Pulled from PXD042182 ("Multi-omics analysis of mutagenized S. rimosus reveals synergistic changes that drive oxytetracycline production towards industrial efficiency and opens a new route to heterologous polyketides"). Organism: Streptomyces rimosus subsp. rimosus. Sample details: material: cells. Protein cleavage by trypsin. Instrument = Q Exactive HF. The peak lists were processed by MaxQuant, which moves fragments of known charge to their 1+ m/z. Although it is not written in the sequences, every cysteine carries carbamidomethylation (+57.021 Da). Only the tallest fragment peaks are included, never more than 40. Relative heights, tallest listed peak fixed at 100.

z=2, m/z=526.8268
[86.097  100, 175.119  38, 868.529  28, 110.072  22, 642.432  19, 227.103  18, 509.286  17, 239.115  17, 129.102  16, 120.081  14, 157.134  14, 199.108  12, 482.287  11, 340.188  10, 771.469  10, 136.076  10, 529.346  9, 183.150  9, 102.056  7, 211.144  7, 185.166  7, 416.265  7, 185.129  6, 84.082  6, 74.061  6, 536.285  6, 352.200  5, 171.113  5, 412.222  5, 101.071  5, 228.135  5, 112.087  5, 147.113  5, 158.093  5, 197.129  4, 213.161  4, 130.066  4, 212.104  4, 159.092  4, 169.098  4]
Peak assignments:
| m/z | ion |
|---|---|
| 86.10 | Imm-L/I |
| 102.06 | Imm-E |
| 112.09 | Imm-R-NH3 |
| 157.13 | a2 |
| 158.09 | y1-NH3 |
| 171.11 | internal AV |
| 175.12 | y1 |
| 183.15 | internal LP-CO |
| 185.13 | b2 |
| 199.11 | internal PE-CO |
| 211.14 | internal LP |
| 227.10 | internal PE |
| 340.19 | internal LPE |
| 416.27 | y4 |
| 529.35 | y5 |
| 642.43 | y6 |
| 771.47 | y7 |
| 868.53 | y8 |
Interpretation: ALPELLAVAR [99%]
Modified residues: none; Molecular formula: C48H85N13O13; Precursor mass error: +0.1 ppm; Cleavages seen: 6 of 9; Protein's organism: Streptomyces rimosus; Observed mass: 1051.639 Da; Order not shown by the fragments: A1-L2, A7-A9